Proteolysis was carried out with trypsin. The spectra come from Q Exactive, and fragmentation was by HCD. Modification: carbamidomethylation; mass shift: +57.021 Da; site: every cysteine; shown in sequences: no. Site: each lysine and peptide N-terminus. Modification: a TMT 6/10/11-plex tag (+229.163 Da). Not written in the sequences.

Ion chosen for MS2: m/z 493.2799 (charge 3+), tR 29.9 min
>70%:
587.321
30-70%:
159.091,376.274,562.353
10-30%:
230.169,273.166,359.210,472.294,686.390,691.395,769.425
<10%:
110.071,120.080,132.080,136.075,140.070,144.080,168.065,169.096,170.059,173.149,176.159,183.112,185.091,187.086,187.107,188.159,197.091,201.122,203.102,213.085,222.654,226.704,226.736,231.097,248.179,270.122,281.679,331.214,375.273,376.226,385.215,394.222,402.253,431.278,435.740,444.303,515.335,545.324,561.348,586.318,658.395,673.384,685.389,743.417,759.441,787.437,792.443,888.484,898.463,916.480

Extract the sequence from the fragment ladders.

The 3+ precursor at m/z 493.2799 corresponds to a neutral mass of 1476.818 Da.

y series, read from the C-terminus, beginning at water plus a proton (19.018):
y1 376.274: +357.256 = K(+229.16)
y2 562.353: +186.079 = W
y3 691.395: +129.042 = E
y4 792.443: +101.048 = T
The last y ion falls 685.38 short of MH+, which corresponds to an unresolved gap

In the b series, reading runs from the N-terminus and begins at a proton (1.007):
b1 359.210: +358.203 = E with the terminal +229.16
b2 472.294: +113.084 = L/I
b3 587.321: +115.027 = D
b4 686.390: +99.069 = V
b5 787.437: +101.047 = T
b6 916.480: +129.043 = E
Subtract the last b ion from the whole peptide (MH+, less water): 543.33 = tentatively K(+229.16) + W, order unknown

The peptide assignment is EIDVTEWK, for which the calculated mass is 1476.823 Da. Caveat: nothing in these steps tells L from I.

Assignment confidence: 0.99
Fragment annotation: y1 376.274 | y2 562.353 | y2²⁺ 281.679 | y3 691.395 | y4 792.443 | b1 359.210 | b2 472.294 | b3 587.321 | b4 686.390 | b5 787.437 | b6 916.480 | y2-NH3 545.324 | y2-NH3²⁺ 273.166 | y3-H2O 673.384 | b5-H2O 769.425 | b6-H2O 898.463 | a1 331.214 | a2 444.303 | a4 658.395 | a5 759.441 | a6 888.484 | VT-H2O internal 183.112 | VT internal 201.122 | TE-CO internal 203.102 | TE-H2O internal 213.085 | TE internal 231.097 | imm(W) 159.091 | tag ion 230.169